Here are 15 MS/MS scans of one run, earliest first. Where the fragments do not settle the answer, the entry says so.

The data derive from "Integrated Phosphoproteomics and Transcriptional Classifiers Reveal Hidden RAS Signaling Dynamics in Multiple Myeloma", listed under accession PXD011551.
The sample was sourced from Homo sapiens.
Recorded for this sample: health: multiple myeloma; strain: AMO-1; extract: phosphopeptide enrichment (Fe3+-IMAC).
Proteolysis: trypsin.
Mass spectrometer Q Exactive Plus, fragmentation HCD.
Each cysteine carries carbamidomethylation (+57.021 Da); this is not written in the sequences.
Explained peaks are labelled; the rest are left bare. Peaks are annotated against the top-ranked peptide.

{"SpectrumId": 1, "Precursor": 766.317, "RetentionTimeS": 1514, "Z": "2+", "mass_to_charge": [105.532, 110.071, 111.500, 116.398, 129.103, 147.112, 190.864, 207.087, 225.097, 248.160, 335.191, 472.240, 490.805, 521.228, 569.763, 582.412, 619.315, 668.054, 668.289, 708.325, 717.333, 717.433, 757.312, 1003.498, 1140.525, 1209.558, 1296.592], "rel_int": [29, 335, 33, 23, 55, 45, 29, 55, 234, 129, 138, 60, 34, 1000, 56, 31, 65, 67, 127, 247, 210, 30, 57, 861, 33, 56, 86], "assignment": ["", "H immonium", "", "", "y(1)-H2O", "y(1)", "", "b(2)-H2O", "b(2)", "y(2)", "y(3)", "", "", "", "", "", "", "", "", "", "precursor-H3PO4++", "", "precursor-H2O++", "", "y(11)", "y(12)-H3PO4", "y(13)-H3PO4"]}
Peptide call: HSS[+79.9663]SSSQSSEISTK, doubtful, 35% or HSSSSSQSS[+79.9663]EISTK, doubtful, 10% or HSSSSS[+79.9663]QSSEISTK, doubtful, 10% or HSSSSSQS[+79.9663]SEISTK, doubtful, 10%

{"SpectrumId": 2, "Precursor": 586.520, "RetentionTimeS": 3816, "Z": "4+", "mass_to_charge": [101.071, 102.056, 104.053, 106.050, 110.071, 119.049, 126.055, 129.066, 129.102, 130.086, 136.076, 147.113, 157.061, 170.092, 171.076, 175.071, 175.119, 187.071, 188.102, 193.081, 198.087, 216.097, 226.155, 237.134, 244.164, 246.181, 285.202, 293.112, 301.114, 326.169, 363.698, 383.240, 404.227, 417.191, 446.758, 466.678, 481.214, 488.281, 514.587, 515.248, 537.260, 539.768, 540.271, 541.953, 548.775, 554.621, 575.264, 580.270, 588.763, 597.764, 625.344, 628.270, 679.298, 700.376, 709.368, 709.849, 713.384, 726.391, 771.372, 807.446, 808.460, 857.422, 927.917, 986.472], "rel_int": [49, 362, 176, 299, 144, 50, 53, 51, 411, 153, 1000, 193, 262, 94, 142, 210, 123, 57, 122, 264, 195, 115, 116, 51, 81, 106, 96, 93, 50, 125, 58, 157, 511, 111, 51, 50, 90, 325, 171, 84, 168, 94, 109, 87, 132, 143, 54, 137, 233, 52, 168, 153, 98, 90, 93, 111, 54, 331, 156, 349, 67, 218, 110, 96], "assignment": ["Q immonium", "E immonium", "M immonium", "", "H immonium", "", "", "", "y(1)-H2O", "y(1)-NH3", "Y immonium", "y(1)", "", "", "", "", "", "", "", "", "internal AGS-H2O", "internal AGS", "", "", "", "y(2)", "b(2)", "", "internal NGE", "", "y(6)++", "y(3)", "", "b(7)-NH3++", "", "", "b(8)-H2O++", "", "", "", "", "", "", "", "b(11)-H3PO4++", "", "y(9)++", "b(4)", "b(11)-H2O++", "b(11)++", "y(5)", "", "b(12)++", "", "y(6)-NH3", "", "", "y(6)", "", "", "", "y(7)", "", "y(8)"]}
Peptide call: RKS[+79.9663]QVNGEAGSYEMTNQHVK, tentative, 55% or RKSQVNGEAGS[+79.9663]YEMTNQHVK, tentative, 45%

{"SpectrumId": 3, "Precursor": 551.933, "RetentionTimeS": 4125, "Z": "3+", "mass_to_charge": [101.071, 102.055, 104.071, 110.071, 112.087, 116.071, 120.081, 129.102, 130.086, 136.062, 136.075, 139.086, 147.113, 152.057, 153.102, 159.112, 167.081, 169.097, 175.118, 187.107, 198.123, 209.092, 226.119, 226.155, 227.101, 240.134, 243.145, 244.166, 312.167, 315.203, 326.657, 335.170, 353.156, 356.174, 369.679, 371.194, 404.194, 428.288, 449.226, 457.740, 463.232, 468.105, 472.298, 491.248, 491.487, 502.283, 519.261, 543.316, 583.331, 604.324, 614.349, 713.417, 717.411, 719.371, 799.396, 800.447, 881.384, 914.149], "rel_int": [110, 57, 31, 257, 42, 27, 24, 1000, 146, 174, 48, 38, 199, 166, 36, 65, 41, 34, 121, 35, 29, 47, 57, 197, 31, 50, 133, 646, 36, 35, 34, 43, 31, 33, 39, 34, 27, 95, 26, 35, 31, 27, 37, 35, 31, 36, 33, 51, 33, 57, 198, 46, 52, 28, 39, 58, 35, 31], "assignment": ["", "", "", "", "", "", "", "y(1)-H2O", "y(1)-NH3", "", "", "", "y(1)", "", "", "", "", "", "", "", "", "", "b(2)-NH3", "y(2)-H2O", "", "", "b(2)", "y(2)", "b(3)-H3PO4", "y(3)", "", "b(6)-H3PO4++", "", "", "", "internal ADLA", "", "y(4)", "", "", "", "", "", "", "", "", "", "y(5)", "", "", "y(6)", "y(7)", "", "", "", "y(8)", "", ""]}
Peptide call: KNS[+79.9663]KNDSSVADLAPK, fairly confident, 95%
Modifications: phosphorylation on S3
Calculated mass: 1652.7771 Da

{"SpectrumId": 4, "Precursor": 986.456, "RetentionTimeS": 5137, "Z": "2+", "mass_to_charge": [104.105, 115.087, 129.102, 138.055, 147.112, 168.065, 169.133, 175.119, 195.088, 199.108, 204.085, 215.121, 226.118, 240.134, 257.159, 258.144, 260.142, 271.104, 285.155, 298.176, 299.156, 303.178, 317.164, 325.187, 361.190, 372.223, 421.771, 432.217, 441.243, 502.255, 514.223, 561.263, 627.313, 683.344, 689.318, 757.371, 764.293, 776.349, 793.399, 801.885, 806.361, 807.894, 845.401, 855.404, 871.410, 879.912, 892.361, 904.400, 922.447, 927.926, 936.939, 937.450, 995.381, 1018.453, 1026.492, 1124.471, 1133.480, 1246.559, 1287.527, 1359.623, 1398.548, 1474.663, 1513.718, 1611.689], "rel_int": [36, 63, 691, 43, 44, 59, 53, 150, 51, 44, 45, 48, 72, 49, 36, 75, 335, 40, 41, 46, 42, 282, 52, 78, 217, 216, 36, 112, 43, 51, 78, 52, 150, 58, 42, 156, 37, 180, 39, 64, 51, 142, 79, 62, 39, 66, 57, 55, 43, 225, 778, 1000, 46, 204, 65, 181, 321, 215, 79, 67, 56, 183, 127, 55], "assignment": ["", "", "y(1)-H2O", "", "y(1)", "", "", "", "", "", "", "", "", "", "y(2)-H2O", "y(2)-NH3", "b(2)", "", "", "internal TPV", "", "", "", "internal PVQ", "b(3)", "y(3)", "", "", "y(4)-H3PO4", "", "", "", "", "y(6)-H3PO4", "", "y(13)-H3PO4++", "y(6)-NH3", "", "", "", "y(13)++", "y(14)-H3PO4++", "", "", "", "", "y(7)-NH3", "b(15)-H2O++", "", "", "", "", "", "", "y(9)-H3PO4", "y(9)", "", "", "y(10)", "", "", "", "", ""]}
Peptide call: MKTPVQYSQQQNS[+79.9663]PQK, confident, 99%
Modifications: phosphorylation on S13
Calculated mass: 1970.8921 Da

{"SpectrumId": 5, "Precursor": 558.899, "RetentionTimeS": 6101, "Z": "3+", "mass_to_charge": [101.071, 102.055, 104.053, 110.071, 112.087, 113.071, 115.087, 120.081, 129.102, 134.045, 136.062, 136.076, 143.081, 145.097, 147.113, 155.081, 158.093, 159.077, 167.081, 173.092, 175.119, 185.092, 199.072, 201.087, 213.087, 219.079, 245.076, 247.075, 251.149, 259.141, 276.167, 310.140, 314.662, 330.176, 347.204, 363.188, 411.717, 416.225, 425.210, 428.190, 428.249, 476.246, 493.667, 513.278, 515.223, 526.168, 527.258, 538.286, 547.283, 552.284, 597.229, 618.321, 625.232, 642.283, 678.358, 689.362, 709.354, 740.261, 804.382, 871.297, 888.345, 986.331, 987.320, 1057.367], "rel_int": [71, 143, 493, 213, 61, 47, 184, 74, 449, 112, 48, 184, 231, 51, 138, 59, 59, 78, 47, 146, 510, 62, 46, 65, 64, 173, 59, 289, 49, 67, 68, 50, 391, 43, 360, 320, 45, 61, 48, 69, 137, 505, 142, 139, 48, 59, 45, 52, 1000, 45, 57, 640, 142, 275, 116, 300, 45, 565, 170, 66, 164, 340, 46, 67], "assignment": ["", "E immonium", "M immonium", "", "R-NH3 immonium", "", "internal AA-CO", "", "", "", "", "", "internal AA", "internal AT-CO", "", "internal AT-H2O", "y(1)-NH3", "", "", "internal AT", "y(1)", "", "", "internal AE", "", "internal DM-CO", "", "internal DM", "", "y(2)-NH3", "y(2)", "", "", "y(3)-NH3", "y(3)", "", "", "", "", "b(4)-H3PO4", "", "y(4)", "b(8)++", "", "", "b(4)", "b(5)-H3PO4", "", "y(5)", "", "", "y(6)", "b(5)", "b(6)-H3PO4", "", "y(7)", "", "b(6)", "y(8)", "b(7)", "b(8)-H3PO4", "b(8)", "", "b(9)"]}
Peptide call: SRS[+79.9663]DVDMDAAAEATR, tentative, 60% or S[+79.9663]RSDVDMDAAAEATR, tentative, 40%

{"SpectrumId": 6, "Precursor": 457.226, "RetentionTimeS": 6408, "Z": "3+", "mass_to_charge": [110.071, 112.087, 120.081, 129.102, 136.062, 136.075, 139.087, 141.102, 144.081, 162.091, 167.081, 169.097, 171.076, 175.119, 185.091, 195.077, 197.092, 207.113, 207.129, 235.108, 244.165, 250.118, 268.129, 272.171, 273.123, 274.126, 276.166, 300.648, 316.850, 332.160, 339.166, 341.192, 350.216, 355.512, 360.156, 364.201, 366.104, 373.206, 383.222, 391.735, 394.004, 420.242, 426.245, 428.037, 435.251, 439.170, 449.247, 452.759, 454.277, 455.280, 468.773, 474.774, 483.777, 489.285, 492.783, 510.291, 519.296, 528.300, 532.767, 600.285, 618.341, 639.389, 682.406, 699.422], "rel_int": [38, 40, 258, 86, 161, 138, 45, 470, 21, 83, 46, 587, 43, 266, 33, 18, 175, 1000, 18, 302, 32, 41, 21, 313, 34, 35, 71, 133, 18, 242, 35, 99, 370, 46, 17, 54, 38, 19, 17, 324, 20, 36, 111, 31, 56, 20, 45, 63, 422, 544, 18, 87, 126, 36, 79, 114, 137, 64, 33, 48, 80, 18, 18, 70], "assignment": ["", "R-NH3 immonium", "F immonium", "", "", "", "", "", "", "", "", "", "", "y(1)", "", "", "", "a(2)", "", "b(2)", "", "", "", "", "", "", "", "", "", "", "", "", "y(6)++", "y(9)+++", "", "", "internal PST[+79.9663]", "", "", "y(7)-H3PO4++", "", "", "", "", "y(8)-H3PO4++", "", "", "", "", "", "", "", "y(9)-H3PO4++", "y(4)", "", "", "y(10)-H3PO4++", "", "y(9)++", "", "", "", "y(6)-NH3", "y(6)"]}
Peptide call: SFAPST[+79.9663]PLTGRR, fairly confident, 90% or SFAPS[+79.9663]TPLTGRR, doubtful, 10%
Modifications: phosphorylation on T6
Calculated mass: 1368.6551 Da

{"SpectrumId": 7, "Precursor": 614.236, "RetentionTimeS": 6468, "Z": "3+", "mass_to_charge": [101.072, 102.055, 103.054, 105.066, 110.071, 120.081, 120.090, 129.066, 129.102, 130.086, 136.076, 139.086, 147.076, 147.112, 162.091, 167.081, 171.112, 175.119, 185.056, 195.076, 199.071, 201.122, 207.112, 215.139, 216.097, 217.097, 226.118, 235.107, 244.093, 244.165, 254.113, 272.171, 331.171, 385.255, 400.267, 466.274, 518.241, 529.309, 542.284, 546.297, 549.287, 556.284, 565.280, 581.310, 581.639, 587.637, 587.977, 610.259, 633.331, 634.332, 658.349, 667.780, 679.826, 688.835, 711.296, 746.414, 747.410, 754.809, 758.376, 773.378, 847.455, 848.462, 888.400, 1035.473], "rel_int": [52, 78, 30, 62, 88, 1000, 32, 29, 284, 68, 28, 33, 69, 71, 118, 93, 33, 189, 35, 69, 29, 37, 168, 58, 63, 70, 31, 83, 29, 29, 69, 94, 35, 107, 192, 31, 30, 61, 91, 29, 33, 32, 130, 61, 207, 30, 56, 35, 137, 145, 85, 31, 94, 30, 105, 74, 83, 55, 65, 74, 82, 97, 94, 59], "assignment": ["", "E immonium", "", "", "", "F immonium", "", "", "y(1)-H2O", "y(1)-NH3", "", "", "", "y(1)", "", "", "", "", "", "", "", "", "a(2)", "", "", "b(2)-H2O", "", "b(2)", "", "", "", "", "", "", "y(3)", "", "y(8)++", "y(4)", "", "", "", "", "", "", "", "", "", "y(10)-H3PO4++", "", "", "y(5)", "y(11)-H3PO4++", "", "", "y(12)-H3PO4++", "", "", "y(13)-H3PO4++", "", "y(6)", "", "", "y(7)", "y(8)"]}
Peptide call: FSSSDS[+79.9663]DFDDEEPRK, fairly confident, 95%
Modifications: phosphorylation on S6
Calculated mass: 1839.6836 Da

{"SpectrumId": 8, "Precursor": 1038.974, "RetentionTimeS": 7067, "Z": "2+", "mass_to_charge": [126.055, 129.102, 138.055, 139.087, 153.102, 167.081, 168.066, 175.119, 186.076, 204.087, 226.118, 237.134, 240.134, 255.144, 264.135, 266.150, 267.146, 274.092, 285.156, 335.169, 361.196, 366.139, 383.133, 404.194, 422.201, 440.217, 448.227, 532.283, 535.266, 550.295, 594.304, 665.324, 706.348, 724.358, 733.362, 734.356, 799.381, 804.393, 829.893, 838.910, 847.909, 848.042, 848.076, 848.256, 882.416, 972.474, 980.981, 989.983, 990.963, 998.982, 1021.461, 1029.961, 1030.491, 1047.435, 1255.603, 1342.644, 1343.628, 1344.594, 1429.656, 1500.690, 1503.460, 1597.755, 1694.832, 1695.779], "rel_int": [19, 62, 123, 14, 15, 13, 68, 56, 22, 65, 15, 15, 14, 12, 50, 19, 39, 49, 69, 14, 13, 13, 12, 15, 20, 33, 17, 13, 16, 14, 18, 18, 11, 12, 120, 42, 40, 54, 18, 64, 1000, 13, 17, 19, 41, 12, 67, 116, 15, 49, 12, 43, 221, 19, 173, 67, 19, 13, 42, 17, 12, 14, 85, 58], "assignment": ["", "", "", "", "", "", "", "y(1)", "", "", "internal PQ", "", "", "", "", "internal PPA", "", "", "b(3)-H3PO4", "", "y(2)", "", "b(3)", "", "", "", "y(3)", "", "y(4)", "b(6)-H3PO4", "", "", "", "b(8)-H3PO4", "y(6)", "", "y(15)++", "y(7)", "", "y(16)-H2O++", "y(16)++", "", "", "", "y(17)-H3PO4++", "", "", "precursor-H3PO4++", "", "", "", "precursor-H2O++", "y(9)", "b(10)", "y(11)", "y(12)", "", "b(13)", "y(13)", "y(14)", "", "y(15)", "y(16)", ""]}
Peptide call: KSS[+79.9663]PPASSPQPEAPTSSWR, fairly confident, 95%
Modifications: phosphorylation on S3
Calculated mass: 2075.9313 Da

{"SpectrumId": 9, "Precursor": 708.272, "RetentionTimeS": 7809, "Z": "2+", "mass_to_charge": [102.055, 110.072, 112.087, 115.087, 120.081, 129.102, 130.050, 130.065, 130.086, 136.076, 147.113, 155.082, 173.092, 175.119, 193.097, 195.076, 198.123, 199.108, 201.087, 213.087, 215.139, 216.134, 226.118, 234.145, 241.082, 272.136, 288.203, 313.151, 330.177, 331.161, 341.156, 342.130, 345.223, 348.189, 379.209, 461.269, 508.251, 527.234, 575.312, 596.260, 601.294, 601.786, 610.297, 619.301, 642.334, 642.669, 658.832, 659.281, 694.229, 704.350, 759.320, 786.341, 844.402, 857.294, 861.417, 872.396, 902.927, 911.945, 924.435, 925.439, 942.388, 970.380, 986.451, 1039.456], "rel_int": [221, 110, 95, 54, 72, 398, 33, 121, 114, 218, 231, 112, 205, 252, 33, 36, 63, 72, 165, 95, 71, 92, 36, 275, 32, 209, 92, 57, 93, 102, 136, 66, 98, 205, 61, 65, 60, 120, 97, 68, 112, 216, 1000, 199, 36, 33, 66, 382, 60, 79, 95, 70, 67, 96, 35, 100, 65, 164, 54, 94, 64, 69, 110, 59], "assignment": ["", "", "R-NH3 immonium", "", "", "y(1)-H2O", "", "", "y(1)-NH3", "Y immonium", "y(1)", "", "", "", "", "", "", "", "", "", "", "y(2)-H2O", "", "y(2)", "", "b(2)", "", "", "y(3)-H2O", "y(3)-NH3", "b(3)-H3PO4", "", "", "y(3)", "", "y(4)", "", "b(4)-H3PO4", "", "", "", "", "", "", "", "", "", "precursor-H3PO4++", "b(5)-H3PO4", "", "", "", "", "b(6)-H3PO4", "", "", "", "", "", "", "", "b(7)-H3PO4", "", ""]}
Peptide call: RDS[+79.9663]WS[+79.9663]YINSK, fairly confident, 85% or RDS[+79.9663]WSY[+79.9663]INSK, doubtful, 10%
Modifications: phosphorylation on S3 and phosphorylation on S5
Calculated mass: 1414.5320 Da

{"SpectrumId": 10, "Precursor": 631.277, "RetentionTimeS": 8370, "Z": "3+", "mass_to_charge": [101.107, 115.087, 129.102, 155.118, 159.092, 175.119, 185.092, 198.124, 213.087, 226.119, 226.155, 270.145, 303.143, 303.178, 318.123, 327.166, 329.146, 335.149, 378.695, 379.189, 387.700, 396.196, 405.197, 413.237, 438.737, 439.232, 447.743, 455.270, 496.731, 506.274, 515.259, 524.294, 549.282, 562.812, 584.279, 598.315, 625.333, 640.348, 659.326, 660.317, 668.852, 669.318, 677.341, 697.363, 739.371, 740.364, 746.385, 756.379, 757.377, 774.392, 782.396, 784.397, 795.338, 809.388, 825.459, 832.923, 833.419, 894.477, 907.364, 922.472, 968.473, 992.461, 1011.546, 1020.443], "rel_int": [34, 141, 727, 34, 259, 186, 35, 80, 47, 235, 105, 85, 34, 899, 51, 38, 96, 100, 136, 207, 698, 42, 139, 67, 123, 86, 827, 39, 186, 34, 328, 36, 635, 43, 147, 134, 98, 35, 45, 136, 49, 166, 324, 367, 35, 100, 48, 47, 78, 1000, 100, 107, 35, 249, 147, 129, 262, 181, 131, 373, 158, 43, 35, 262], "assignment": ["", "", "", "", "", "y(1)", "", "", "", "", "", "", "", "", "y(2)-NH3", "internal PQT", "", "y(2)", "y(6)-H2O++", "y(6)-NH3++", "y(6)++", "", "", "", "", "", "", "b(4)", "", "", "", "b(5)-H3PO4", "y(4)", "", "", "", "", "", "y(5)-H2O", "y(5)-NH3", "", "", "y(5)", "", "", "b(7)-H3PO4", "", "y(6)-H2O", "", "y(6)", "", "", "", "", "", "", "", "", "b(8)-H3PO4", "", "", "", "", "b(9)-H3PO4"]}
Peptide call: LRGQS[+79.9663]TDS[+79.9663]LPQTICR, leaning, 70% or LRGQST[+79.9663]DS[+79.9663]LPQTICR, doubtful, 30%

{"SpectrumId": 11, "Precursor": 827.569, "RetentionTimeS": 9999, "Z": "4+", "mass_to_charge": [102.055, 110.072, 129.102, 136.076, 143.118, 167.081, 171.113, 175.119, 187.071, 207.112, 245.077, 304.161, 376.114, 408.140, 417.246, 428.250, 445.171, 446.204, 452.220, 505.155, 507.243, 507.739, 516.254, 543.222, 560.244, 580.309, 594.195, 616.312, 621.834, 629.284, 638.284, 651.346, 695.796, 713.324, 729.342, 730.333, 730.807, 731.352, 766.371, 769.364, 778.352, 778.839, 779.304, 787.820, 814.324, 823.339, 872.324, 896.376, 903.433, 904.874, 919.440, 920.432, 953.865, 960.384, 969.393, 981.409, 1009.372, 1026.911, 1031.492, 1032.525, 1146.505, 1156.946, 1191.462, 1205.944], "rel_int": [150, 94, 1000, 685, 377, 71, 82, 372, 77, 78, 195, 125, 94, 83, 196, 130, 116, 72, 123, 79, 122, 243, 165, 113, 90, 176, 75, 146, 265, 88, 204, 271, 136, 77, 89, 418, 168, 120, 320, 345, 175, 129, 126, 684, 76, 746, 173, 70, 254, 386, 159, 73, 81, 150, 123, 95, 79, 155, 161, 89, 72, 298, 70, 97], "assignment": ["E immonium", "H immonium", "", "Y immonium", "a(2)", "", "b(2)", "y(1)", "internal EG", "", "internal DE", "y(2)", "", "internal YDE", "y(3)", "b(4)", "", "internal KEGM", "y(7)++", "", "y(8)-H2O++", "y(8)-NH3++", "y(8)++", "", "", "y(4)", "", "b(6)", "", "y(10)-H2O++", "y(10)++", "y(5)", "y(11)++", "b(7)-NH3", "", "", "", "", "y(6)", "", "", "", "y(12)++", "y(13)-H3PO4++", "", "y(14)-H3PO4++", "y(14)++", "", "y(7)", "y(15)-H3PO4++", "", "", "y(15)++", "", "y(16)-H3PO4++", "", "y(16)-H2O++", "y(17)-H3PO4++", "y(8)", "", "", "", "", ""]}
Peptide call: GLKEGMNPS[+79.9663]YDEYADS[+79.9663]DEDQHDAYLER, fairly confident, 85% or GLKEGMNPSY[+79.9663]DEYADS[+79.9663]DEDQHDAYLER, doubtful, 10%
Modifications: phosphorylation on S9 and phosphorylation on S16
Calculated mass: 3306.2374 Da

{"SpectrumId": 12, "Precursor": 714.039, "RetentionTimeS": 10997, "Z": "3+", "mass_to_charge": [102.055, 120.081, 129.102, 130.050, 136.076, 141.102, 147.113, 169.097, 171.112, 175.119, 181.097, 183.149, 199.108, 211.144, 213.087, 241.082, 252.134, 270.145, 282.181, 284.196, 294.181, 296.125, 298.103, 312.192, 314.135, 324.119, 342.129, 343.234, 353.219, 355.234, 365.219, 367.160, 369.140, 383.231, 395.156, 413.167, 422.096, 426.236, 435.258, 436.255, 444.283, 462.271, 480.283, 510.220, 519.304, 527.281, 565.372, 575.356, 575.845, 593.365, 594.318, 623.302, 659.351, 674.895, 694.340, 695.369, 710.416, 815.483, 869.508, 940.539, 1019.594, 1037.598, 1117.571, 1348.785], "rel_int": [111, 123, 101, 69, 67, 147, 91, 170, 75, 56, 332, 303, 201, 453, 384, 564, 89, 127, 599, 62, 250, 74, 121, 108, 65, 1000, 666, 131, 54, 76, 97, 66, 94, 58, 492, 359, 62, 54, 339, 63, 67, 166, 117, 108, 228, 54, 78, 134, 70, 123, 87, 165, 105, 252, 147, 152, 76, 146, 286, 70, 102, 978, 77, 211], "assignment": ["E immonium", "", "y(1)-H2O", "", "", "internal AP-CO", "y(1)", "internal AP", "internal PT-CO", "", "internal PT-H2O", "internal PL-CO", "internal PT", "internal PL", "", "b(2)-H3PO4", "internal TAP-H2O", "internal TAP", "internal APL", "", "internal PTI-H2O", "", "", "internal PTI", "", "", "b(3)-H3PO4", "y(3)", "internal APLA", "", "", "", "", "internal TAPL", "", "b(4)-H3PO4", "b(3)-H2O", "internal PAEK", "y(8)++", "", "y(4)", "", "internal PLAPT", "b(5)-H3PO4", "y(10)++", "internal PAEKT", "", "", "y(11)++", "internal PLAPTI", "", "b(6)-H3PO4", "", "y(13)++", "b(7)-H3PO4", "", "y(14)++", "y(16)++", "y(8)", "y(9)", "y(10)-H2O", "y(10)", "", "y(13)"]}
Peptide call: [+42.0106]-S[+79.9663]ETAPLAPTIPAPAEKTPVK, fairly confident, 90% or [+42.0106]-SET[+79.9663]APLAPTIPAPAEKTPVK, doubtful, 5%
Modifications: acetylation on the N-terminus and phosphorylation on S1
Calculated mass: 2139.0865 Da

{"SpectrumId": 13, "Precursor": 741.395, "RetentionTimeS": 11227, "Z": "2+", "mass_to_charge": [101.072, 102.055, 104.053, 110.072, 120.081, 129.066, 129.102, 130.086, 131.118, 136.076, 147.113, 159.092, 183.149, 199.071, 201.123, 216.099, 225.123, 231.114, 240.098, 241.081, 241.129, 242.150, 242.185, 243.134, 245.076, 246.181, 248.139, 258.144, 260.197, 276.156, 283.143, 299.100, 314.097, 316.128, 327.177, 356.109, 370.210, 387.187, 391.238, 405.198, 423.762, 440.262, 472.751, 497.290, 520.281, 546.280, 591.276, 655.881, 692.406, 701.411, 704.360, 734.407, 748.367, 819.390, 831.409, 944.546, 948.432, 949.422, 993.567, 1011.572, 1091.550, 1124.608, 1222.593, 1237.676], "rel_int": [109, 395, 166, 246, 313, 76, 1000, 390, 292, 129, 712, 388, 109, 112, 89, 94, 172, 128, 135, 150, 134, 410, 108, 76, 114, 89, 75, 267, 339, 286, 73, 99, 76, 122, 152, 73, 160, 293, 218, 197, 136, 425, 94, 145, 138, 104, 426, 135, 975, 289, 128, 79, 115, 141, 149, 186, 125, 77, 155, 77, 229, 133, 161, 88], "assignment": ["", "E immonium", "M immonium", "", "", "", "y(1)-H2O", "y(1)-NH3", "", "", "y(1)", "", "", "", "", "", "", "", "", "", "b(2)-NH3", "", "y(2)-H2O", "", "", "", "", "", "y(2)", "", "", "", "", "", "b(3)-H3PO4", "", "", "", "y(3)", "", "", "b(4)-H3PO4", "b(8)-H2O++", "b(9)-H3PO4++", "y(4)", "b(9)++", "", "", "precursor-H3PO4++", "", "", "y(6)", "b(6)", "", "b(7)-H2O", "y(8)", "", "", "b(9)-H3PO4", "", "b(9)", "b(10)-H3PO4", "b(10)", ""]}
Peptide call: TRS[+79.9663]LPITIEMLK, confident, 98%
Modifications: phosphorylation on S3
Calculated mass: 1480.7725 Da

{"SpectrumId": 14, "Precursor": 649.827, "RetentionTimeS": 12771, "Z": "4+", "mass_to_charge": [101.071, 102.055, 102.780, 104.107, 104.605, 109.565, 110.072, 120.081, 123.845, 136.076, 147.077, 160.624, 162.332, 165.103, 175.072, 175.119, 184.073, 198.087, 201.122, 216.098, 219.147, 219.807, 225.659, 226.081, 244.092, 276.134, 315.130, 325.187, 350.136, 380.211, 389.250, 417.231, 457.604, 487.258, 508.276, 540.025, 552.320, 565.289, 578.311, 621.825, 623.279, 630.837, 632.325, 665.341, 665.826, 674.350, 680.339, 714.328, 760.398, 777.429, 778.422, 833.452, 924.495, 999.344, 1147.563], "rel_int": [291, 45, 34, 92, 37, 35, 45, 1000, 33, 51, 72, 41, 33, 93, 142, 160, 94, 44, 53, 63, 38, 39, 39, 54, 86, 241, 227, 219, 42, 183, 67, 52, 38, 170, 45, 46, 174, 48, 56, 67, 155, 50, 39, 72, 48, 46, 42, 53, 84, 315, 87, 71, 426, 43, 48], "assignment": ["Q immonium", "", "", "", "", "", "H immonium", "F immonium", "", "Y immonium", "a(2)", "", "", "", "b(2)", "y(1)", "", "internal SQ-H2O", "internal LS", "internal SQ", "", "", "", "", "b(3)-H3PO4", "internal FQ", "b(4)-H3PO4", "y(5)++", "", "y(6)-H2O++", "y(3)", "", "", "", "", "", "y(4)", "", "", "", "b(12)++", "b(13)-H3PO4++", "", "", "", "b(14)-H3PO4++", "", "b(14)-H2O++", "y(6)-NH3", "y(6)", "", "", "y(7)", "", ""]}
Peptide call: SSS[+79.9663]APLIHGLSDLSQVFQPYTLR, tentative, 55% or SSSAPLIHGLS[+79.9663]DLSQVFQPYTLR, doubtful, 35%

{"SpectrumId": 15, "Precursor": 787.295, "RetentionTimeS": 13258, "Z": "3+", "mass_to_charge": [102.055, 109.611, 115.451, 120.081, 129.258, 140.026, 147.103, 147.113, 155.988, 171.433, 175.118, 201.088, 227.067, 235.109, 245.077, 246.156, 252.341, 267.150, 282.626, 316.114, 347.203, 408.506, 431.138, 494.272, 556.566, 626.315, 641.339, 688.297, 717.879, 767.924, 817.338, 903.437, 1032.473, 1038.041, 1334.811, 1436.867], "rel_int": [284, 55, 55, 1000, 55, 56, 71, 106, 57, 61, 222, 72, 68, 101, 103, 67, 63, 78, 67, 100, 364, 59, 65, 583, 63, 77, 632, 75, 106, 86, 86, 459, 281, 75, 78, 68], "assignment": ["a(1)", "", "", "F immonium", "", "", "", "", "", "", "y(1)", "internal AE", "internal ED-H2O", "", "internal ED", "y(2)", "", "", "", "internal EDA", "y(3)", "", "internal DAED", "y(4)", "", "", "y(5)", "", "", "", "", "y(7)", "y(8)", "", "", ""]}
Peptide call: [+42.0106]-SSGYS[+79.9663]S[+79.9663]LEEDAEDFFFTAR, doubtful, 20% or [+42.0106]-S[+79.9663]SGYS[+79.9663]SLEEDAEDFFFTAR, doubtful, 10% or [+42.0106]-SS[+79.9663]GYS[+79.9663]SLEEDAEDFFFTAR, doubtful, 10% or [+42.0106]-SS[+79.9663]GYSS[+79.9663]LEEDAEDFFFTAR, doubtful, 10%